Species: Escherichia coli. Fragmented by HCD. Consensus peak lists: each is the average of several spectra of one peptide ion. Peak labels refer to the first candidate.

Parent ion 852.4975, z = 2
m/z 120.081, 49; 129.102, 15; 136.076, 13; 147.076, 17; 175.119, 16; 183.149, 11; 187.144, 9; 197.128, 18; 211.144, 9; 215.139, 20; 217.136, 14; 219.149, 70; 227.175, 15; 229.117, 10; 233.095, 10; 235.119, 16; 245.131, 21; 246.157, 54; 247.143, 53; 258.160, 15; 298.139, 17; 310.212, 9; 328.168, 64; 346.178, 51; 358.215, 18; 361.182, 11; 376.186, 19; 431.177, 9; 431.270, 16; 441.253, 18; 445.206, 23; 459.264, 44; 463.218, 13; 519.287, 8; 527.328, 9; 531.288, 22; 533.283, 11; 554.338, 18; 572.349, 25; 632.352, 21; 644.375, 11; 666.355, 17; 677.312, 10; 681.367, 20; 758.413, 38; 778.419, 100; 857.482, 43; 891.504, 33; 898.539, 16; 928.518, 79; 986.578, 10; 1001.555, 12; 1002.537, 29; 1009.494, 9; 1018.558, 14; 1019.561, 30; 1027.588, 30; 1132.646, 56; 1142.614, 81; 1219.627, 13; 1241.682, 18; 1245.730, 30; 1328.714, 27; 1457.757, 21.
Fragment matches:
mz,ion
147.076,y1
681.367,y6
778.419,y7
891.504,y8
1019.561,y9
1132.646,y10
1245.730,y11
215.139,b2
346.178,b3
459.264,b4
572.349,b5
229.117,y2-NH3
1002.537,y9-NH3
197.128,b2-H2O
328.168,b3-H2O
441.253,b4-H2O
554.338,b5-H2O
187.144,a2
431.270,a4
358.215,int. MLL
533.283,int. PHIGQ
632.352,int. PHIGQV
Best candidate: LTMLLLQLPHIGQVQ
Confidence: 0.99
Could also be: none in contention
Elemental formula: C78H134N20O20S
Theoretical neutral mass: 1702.9804 Da
Explained intensity: 40%
Protein match: Aspartate--ammonia ligase (asnA, P00963)
Residues: 300-314
Organism: Escherichia coli
Order not shown by the fragments: L1-T2, H10-V14